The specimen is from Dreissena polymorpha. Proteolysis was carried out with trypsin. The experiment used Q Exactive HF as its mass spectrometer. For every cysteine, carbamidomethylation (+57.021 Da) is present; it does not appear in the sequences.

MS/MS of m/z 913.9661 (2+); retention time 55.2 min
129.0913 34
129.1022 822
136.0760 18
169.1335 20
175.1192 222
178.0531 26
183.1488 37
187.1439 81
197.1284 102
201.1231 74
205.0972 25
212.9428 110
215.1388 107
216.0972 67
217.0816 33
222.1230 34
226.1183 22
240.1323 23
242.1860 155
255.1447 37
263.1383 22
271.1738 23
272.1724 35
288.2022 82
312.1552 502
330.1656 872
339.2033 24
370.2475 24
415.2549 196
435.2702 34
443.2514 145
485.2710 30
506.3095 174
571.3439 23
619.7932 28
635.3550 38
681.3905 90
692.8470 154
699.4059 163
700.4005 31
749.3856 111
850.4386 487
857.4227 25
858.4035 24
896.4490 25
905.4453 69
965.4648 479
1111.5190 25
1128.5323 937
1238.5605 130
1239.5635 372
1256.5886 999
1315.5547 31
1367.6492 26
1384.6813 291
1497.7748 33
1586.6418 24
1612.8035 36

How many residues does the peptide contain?
15 residues.

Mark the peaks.
y1 = 175.12, y2 = 288.20, y3 = 435.27, y4 = 506.31, y5 = 635.36, y6 = 749.39, y7 = 850.44, y8 = 965.46, y9 = 1128.53, y10 = 1256.59, y11 = 1384.68, y11++ = 692.85, y12 = 1497.77, y13 = 1612.80, y14++ = 857.42, b2 = 215.14, b3 = 330.17, b4 = 443.25, b5 = 571.34, b6 = 699.41, y2-NH3 = 271.17, y9-NH3 = 1111.52, y10-H2O = 1238.56, y10-NH3 = 1239.56, y10-H2O++ = 619.79, y11-NH3 = 1367.65, b2-H2O = 197.13, b3-H2O = 312.16, b6-H2O = 681.39, a2 = 187.14, a4 = 415.25, prec-NH3++ = 905.45, int(TN) = 216.10, int(TD) = 217.08, int(LK) = 242.19, int(LKQ) = 370.25, int(DLKQ) = 485.27, immonium Y = 136.08

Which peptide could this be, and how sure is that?
LTDLKQYDTNEAFLR (99%)

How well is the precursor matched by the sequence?
The error is -1.8 ppm, given a calculated m/z of 913.9678.